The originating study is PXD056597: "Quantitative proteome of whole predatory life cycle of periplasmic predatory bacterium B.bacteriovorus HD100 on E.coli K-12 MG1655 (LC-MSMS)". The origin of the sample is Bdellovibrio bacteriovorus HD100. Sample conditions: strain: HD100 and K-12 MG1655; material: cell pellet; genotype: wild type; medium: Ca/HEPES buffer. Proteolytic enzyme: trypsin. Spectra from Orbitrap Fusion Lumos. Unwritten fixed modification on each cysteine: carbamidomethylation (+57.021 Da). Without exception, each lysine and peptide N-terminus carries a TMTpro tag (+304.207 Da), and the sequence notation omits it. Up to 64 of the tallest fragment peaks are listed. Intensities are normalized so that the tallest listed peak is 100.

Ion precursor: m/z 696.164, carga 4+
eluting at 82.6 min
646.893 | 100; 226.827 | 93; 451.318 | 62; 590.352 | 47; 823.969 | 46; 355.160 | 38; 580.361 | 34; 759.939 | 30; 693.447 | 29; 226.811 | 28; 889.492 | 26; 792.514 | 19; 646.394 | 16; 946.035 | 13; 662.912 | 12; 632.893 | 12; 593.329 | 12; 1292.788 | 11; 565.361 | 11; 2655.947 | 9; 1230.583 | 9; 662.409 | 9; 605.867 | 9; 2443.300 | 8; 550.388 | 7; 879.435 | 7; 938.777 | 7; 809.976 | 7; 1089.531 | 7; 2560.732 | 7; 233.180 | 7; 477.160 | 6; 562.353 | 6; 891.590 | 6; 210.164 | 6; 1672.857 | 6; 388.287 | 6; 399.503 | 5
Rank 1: KQGEQIPEQMIVVLEK (0.99)
Modifications: only the fixed ones
Molecular formula: C106[13C]21H216N24[15N]6O35S
Theoretical neutral mass: 2780.6292 Da
Explained intensity: 60%
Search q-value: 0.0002
Taxon: Bdellovibrio bacteriovorus
Residues the ladder does not order: K1-Q5, P7-E8
Fragment assignments:
355.160 internal PEQ
451.318 y1
562.353 y2-H2O
580.361 y2
590.352 b5++
646.893 b6++
693.447 y3
759.939 b8++
792.514 y4
823.969 b9++
889.492 b10++
891.590 y5
946.035 b11++
1292.788 b6